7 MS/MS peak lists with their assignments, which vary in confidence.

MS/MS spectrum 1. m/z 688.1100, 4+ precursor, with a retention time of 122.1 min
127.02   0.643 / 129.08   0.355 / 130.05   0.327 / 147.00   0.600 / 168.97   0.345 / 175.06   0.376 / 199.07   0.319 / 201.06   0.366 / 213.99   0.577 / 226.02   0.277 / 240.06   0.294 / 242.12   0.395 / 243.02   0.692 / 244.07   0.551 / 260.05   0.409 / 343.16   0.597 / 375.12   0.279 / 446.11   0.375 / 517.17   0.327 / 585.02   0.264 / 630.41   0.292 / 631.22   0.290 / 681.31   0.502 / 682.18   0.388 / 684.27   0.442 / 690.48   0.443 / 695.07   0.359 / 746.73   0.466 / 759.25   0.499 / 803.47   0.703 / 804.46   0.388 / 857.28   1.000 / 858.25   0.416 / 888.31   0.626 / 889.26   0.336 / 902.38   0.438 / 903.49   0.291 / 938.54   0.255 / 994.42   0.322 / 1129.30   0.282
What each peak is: 129.08: y1-H2O, 147.00: y1, 213.99: b2, 242.12: y2-H2O, 260.05: y2, 343.16: b3, 631.22: y5, 684.27: b6, 690.48: y11 2+, 746.73: y12 2+, 803.47: y13 2+, 857.28: y7, 858.25: y7 13C, 902.38: b8, 903.49: b8 13C, 994.42: y8
Peptide matches:
1. VNEVNQFAAK[+43.0058]LIQEQHPEEELIK (confidence 80%)

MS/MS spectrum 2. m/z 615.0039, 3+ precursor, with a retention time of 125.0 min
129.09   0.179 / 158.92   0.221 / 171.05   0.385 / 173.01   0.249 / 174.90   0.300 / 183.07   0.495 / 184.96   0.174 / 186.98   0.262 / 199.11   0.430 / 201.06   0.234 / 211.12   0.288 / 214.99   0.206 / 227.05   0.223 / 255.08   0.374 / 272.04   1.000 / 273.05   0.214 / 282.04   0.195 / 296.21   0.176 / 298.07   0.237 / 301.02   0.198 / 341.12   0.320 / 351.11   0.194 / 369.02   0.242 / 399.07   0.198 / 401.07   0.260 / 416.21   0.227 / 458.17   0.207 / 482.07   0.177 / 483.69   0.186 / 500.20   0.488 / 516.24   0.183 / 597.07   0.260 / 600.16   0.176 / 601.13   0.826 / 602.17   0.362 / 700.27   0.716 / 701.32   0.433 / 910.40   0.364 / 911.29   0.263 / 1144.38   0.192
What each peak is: 174.90: y1, 199.11: a2, 201.06: y3 2+, 227.05: b2, 272.04: y2, 301.02: y5 2+, 351.11: y6 2+, 399.07: b4, 401.07: y3, 458.17: b9-H2O 2+, 482.07: y4-H2O, 500.20: y4, 516.24: b10 2+, 601.13: y5, 602.17: y5 13C, 700.27: y6, 910.40: y8, 911.29: y8 13C, 1144.38: y10
Peptide matches:
1. LLGN[+0.9840]QATFSPIVTVEPR (confidence 85%)
2. LLGNQ[+0.9840]ATFSPIVTVEPR (confidence 5%)
Positional isomers that this scan does not fully resolve.
Chemical formula: C83H135N21O26
Share of listed intensity explained: 55%
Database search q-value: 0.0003

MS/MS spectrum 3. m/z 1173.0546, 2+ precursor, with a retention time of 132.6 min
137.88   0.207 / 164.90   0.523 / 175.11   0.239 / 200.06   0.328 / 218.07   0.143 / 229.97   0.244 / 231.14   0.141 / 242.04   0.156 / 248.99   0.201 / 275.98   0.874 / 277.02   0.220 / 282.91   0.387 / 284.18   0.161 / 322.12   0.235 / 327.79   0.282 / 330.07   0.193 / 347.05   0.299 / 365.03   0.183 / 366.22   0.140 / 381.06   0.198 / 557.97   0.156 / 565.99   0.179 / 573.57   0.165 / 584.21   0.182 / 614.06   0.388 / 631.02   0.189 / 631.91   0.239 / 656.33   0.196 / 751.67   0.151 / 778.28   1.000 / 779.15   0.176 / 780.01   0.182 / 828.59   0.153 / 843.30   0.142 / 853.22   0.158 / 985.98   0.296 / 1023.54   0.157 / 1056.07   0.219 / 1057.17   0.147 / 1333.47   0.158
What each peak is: -
Peptide matches: none found

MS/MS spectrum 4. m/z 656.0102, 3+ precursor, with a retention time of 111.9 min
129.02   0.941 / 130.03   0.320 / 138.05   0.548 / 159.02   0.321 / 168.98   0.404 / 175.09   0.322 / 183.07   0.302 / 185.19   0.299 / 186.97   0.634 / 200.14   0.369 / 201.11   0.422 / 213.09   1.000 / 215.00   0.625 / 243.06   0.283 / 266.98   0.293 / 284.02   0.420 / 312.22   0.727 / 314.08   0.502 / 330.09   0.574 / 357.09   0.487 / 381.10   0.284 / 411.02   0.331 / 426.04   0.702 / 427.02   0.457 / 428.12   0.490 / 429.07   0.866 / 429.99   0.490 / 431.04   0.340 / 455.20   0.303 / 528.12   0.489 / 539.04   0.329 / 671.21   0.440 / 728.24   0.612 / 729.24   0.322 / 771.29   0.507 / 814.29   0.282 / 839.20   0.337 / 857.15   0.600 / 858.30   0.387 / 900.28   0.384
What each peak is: 129.02: y1-H2O, 186.97: a2, 215.00: b2, 243.06: y2-NH3, 314.08: b3, 429.07: b4, 528.12: b5, 671.21: y12 2+, 771.29: y7, 839.20: b8, 900.28: y8
Peptide matches:
1. VDVDVPDVNIEGPDAK[+43.0058]LK (confidence 85%)
Chemical formula: C85H140N22O31
Share of listed intensity explained: 32%
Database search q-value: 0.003

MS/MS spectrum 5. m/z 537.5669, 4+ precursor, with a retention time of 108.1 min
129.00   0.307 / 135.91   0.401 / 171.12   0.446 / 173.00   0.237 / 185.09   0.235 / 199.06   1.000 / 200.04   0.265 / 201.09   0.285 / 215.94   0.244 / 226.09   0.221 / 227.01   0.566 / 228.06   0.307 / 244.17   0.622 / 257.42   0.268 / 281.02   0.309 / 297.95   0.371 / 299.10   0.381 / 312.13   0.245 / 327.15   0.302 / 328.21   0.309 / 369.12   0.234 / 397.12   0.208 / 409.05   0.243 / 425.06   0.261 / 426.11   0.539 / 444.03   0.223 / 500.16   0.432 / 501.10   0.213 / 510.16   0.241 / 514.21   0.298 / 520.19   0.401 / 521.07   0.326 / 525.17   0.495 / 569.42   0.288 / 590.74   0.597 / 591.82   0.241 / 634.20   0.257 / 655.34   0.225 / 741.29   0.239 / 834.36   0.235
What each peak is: -
Peptide matches: none found

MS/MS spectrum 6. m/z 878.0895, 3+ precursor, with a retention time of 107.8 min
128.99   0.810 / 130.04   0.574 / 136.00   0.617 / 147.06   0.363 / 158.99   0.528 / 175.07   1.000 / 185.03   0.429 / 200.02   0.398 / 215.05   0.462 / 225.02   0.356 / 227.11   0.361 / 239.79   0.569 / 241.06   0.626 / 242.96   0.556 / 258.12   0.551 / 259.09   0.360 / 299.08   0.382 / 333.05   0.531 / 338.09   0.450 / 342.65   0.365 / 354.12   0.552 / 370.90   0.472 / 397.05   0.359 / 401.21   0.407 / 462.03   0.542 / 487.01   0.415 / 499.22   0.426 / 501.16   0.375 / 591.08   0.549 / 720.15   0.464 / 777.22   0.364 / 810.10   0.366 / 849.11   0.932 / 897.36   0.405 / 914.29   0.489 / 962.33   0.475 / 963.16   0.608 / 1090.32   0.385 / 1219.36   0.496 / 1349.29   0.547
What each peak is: -
Peptide matches: none found

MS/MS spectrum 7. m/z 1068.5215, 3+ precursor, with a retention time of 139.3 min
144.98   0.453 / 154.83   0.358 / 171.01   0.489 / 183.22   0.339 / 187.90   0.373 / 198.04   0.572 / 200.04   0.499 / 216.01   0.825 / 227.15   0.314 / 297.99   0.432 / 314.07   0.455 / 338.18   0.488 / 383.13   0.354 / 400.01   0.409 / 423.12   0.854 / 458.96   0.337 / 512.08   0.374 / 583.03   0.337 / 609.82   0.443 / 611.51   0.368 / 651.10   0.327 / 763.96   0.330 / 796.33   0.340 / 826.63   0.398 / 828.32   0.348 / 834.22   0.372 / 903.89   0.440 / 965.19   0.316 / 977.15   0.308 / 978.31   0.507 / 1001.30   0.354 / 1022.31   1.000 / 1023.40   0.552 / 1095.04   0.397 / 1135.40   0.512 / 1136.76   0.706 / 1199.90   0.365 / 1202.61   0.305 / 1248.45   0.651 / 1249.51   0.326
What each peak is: -
Peptide matches: unidentified

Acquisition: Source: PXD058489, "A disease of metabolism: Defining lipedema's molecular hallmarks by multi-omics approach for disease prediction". The material is from Homo sapiens. Enzyme: trypsin. Recorded on Orbitrap Fusion Lumos. Low-resolution MS/MS; allow 0.5 m/z on fragment masses.